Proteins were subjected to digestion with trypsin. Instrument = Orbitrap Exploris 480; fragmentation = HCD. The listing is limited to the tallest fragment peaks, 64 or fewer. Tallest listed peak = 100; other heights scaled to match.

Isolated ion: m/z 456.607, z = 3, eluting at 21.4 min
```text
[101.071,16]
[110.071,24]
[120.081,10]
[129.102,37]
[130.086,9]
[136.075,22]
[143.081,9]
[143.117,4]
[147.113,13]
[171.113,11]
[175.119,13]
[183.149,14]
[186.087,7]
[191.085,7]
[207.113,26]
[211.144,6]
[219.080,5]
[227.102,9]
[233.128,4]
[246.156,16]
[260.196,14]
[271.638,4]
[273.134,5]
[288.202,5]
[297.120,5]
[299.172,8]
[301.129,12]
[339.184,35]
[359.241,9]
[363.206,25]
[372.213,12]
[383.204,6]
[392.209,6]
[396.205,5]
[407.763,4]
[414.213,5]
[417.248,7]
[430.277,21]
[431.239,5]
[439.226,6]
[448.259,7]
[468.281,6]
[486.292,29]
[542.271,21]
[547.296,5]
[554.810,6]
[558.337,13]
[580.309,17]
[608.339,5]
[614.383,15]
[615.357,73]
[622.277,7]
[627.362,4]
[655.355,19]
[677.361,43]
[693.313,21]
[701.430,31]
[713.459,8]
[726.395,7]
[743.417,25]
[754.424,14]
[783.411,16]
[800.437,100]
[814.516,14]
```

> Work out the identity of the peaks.
147.113 = y1+ +K | 260.196 = y2+ +L | 486.292 = y4+ +PE | 614.383 = y5+ +K | 713.459 = y6+ +V | 301.129 = b2+ +HY | 414.213 = b3+ +L | 542.271 = b4+ +Q | 271.638 = b4++ | 655.355 = b5+ +L | 754.424 = b6+ +V | 554.810 = b9++ +KPE | 129.102 = y1-H2O+ | 130.086 = y1-NH3+ | 372.213 = y3-NH3+ | 468.281 = y4-H2O+ | 396.205 = b3-H2O+ | 273.134 = a2+ | 627.362 = a5+ | 101.071 = imm Q | 110.071 = imm H | 136.075 = imm Y

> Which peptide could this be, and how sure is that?
HYLQLVKPELK
Reliability: 99%

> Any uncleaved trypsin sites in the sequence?
No missed sites.